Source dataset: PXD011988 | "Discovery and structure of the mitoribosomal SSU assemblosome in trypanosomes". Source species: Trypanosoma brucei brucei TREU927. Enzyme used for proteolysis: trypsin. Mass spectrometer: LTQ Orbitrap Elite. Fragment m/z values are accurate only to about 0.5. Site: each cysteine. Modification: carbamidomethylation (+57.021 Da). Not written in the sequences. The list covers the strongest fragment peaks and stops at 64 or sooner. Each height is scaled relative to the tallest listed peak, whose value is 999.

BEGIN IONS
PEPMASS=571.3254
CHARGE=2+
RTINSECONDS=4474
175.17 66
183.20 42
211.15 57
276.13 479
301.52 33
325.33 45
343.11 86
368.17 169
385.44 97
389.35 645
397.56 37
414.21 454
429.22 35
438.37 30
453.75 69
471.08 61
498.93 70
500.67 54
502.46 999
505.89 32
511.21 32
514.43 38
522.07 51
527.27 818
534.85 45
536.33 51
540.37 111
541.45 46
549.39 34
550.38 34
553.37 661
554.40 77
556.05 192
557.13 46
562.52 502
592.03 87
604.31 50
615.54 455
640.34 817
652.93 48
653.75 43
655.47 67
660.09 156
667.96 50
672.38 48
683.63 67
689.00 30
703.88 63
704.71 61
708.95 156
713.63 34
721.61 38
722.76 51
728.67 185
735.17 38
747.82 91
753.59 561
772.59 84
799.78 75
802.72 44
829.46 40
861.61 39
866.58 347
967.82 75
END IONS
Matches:
  GQRNSPLLTR: 75%
Interpreted peaks:
y1: 175.17
y2: 276.13
b3-17: 325.33
y3: 389.35
b4-18: 438.37
y4: 502.46
precursor-18^2: 562.52
b6: 640.34
b7: 753.59
b8: 866.58